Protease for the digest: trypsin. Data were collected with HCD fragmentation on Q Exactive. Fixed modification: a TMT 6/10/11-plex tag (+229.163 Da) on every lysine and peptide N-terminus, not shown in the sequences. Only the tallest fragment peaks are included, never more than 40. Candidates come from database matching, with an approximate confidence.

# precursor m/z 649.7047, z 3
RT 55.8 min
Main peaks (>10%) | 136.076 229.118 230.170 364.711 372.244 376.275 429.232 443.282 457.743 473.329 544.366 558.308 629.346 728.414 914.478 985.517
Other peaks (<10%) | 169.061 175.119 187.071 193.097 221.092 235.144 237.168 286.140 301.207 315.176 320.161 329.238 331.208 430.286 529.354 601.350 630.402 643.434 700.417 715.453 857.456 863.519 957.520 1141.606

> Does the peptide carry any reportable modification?
Yes. Present: deamidation on N4.

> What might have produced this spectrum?
AAAN[Deamidated]AVEGAVGYVAPK
Probability: 0.99

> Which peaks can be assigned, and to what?
y1: 376.28
y2: 473.33
y2++: 237.17
y3: 544.37
y4: 643.43
y6: 863.52
b1: 301.21
b2: 372.24
b3: 443.28
b4: 558.31
b5: 629.35
b6: 728.41
b7: 857.46
b8: 914.48
b9: 985.52
b11: 1141.61
a5: 601.35
a6: 700.42
a9: 957.52
int. AN[Deamidated]: 187.07
int. GY-CO: 193.10
int. GY: 221.09
int. VE: 229.12
int. N[Deamidated]AV: 286.14
int. VGY: 320.16
imm. Y: 136.08
tag ion: 230.17